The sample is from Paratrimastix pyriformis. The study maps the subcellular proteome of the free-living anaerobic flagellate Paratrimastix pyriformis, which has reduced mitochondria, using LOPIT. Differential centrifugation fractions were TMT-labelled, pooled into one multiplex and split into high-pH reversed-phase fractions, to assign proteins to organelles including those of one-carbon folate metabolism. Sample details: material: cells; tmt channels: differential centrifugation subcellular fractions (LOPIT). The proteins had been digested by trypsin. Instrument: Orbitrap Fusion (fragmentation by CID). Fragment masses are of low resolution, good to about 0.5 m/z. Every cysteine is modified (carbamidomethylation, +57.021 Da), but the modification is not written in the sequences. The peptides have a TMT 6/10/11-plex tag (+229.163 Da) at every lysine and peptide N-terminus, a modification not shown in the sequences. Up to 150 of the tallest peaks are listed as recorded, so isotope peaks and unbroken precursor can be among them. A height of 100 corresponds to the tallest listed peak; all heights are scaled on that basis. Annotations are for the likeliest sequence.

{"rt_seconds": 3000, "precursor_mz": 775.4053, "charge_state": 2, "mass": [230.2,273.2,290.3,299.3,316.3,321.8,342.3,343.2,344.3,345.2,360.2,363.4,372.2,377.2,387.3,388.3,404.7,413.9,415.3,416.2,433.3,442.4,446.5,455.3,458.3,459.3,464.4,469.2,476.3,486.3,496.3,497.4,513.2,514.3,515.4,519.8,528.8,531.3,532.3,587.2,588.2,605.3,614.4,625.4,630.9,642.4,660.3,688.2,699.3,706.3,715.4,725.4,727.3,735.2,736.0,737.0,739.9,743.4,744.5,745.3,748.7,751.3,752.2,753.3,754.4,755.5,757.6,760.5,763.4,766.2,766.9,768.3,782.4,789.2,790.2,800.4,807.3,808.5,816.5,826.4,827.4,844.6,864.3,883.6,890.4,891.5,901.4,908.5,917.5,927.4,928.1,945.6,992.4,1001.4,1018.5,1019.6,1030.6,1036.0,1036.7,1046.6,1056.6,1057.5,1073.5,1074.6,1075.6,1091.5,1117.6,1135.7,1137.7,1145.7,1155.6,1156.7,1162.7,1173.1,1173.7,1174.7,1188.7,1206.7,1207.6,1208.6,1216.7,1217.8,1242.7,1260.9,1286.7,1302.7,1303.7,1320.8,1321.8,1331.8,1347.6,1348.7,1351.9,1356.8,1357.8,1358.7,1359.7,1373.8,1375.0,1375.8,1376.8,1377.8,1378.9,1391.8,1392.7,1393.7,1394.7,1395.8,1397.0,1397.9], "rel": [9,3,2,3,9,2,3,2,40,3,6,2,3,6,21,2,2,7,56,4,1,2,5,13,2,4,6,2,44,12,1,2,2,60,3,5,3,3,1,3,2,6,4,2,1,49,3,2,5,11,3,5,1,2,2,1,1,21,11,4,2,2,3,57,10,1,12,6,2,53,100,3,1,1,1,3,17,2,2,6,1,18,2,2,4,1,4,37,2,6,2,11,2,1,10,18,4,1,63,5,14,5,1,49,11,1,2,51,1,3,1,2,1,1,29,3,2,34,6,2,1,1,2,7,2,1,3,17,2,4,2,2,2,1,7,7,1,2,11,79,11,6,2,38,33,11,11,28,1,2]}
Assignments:
ion	m/z
y2-NH3	273.2
y2	290.3
a1	316.3
b1	344.3
y3-NH3	360.2
y3	377.2
a2	387.3
b2	415.3
b2 13C	416.2
y4-H2O	458.3
y4-NH3	459.3
y4	476.3
a3	486.3
b3-NH3	497.4
b3	514.3
b3 13C	515.4
y5	605.3
a4	614.4
b4	642.4
y6	706.3
a5	715.4
b5-H2O	725.4
b5	743.4
b5 13C	744.5
precursor-H2O++	766.9
y7	807.3
y7 13C	808.5
b6-H2O	826.4
b6	844.6
y8-H2O	890.4
y8	908.5
b7	945.6
y9-H2O	1018.5
y9-NH3	1019.6
y9	1036.7
a8	1046.6
b8-H2O	1056.6
b8	1074.6
b8 13C	1075.6
y10	1135.7
a9	1145.7
b9-NH3	1156.7
b9	1173.7
b9 13C	1174.7
y11-H2O	1188.7
y11	1206.7
y11 13C	1207.6
b10	1260.9
b11-H2O	1357.8
b11-NH3	1358.7
b11-NH3 13C	1359.7
b11	1375.8
b11 13C	1376.8
Sequences that fit:
- NAVQTTTEVSDR, very high
Modified residues: only the fixed ones; Error: +0.9 ppm; Bonds covered: 11 of 11; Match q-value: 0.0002; From protein: Glycoside-Pentoside-Hexuronide:Cation Symporter (MFS) (PAPYR_945, A0ABQ8UY63); Taxon: Paratrimastix pyriformis; Residues whose order the peaks leave open: none